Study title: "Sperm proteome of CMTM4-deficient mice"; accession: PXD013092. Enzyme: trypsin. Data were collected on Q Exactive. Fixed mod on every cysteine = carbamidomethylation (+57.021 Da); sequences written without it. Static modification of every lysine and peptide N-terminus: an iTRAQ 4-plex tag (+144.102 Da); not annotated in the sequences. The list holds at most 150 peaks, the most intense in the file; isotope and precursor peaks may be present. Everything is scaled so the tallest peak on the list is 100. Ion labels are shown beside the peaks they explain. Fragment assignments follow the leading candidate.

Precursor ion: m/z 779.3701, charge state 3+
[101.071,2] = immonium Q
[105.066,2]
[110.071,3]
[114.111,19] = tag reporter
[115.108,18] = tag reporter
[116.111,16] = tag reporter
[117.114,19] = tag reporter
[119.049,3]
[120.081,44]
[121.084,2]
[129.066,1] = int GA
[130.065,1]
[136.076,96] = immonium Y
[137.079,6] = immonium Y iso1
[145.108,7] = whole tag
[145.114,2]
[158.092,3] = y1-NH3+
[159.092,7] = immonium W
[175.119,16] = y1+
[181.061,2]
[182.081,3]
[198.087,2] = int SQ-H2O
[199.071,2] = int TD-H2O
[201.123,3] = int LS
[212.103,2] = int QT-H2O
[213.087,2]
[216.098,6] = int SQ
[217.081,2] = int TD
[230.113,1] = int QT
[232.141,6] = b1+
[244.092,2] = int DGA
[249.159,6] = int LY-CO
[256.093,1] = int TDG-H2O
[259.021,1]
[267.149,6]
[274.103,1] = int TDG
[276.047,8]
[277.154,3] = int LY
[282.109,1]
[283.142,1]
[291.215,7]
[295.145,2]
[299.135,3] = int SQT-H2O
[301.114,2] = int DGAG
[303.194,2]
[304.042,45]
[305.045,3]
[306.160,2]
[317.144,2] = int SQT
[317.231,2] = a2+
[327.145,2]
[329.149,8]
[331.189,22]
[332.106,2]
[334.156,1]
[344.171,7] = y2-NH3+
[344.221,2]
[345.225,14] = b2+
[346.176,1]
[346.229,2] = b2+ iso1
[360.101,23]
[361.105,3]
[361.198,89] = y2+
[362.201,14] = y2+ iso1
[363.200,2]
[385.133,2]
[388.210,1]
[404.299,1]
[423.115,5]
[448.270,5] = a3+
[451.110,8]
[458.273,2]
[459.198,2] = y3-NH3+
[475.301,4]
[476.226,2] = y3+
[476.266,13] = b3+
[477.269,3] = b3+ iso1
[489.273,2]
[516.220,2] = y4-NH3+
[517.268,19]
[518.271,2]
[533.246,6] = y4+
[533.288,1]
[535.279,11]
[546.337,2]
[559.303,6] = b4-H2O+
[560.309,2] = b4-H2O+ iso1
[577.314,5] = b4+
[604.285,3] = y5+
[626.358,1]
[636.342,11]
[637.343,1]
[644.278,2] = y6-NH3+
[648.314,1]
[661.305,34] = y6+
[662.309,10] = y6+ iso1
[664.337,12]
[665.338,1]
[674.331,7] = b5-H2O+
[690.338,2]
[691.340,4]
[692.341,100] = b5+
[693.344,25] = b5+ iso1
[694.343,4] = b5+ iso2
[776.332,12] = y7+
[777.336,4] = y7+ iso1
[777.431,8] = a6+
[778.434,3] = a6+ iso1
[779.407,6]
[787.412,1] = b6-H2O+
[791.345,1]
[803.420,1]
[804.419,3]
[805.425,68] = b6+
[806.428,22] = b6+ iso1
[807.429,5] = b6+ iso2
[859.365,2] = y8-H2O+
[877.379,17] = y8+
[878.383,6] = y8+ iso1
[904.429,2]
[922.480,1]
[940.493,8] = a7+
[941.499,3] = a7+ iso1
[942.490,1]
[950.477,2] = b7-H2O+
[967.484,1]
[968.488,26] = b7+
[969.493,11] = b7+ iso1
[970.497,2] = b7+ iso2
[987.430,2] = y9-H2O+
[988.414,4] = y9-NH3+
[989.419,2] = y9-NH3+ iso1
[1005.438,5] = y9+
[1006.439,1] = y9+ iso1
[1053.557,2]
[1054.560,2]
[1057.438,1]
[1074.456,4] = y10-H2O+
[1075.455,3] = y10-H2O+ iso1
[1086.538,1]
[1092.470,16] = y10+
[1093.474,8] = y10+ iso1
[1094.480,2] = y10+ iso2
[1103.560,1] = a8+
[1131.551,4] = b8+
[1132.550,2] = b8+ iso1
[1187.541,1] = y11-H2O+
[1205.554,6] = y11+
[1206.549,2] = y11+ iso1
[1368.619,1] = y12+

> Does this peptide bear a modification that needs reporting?
No reportable modification.

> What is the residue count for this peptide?
19 residues in total.

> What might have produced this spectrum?
SIMTDLYYLSQTDGAGDWR, probability 99%

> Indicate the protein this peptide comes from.
Alpha-(1,6)-fucosyltransferase (Fut8, Q9WTS2), residues 162 to 180.

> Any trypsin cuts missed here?
There are none.

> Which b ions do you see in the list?
b1, b2, b3, b4, b5, b6, b7 and b8.

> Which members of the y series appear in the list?
y1, y2, y3, y4, y5, y6, y7, y8, y9, y10, y11 and y12.